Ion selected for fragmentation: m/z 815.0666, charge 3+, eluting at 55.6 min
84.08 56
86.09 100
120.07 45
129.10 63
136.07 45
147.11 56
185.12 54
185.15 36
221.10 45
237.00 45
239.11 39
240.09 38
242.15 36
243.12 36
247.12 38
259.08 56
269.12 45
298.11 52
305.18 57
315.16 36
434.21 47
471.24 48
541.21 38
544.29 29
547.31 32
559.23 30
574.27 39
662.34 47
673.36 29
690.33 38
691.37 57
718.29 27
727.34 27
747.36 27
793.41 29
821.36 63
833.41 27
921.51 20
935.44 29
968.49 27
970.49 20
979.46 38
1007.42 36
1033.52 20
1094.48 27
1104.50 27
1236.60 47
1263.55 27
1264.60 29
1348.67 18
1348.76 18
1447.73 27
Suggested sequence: DRN(deam)GFVMGEGAGALVLEEYESAK
Match probability: 85%
Modified residues: deamidation on N3
Theoretical neutral mass: 2442.1373 Da
Mass error: +16.6 ppm
Share of listed intensity explained: 27%
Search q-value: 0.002
Observed mass: 2442.178 Da
Ions assigned: y1 147.11, y3 305.18, y4 434.21, y8 968.49, b6 690.33, b7 821.36, b9 1007.42, b13 1263.55, b11-H2O^2+ 559.23, b21-H2O^2+ 1104.50, a6 662.34, int GAL 242.15, int VLEE 471.24

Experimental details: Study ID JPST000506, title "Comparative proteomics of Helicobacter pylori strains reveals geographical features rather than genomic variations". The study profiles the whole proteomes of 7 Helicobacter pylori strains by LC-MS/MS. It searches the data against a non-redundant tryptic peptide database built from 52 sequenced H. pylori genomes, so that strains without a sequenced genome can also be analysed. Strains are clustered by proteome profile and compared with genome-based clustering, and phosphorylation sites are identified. Conditions of this sample: organism: Helicobacter pylori. Peptides were generated by digestion with trypsin.